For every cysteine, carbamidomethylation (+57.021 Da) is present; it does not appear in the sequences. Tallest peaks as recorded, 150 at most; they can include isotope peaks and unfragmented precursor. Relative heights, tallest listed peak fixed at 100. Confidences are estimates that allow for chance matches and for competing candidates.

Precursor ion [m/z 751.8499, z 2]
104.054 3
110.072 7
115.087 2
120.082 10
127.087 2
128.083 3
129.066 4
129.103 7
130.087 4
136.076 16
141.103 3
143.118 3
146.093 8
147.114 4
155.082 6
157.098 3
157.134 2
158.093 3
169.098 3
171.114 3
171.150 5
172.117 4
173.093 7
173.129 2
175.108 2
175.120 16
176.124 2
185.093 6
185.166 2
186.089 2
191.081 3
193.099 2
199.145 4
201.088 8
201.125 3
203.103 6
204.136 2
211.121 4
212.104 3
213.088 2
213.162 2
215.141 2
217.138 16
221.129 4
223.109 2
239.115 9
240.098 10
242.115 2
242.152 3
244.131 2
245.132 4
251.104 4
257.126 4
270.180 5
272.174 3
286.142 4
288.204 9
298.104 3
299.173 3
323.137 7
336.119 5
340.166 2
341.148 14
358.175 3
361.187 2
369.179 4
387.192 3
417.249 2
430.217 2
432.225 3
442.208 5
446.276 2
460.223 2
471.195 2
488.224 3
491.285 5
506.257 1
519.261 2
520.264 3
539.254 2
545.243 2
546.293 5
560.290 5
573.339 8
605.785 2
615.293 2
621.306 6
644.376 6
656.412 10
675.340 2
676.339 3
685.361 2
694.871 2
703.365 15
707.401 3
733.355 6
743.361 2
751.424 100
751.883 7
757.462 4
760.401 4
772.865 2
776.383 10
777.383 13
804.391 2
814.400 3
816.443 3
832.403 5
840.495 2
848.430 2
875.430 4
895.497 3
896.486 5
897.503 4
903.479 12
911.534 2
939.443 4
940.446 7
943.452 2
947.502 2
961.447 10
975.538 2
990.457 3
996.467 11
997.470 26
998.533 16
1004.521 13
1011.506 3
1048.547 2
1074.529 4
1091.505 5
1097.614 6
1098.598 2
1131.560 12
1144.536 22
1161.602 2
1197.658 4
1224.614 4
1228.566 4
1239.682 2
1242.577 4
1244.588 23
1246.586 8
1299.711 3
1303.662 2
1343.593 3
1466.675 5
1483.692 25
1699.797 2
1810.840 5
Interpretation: YDGYTSCPLVTAR
Certainty: high, 90%
Not ruled out: -
Mods: only the fixed ones
Theoretical neutral mass: 1501.6871 Da
Error: -1.3 ppm
Matched intensity: 11%
Protein: Sulfide dehydrogenase (Flavocytochrome c) flavoprotein chain (fccB, A0ABY3Z4M0)
Protein positions: 338-350
Stretches of unproven order: Y1-D2, P8-L9, V10-A12
Annotation: 136.076 -> imm(Y) | 158.093 -> y1-NH3 | 175.120 -> y1 | 176.124 -> y1 iso1 | 251.104 -> a2 | 336.119 -> b3 | 446.276 -> y4 | 656.412 -> y6 | 816.443 -> y7 | 903.479 -> y8 | 1004.521 -> y9 | 1224.614 -> y11

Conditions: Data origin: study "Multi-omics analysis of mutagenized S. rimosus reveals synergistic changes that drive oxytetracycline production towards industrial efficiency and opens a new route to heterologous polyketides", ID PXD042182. The sample under study is from Streptomyces rimosus subsp. rimosus. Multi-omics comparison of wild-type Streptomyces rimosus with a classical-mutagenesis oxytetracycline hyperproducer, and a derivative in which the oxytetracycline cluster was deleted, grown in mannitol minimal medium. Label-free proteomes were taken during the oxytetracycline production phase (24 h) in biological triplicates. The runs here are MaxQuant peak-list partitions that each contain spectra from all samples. The sample: material: cells. The peptides come from proteins digested with trypsin. Run on Q Exactive HF. These are deconvoluted peaks, so an ion of higher charge, the precursor included, can appear at its 1+ m/z.